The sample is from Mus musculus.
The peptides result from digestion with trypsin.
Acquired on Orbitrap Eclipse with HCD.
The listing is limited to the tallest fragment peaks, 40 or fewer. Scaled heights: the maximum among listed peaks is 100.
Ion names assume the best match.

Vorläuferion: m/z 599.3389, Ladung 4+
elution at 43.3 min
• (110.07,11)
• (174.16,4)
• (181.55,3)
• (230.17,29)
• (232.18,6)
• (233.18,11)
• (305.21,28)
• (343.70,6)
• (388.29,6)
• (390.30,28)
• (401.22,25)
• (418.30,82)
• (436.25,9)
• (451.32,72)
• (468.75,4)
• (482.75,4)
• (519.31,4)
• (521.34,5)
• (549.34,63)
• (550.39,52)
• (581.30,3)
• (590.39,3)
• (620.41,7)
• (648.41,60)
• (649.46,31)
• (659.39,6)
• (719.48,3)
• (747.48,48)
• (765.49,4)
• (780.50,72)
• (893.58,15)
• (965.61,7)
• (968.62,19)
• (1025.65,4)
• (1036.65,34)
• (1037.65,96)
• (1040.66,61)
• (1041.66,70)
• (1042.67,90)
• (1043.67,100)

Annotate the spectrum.
- 451.32: y1 +K(+304.21)
- 659.39: y6^2
- 436.25: b1 +(+304.21)-M
- 549.34: b2 +L
- 343.70: b3^2 +H
- 401.22: b4^2 +D
- 482.75: b5^2 +Y
- 521.34: a2
- 110.07: H immonium
- 305.21: tag ion

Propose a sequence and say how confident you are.
(+304.21)-MLHDYIGDK(+304.21)DFK(+304.21) (confident)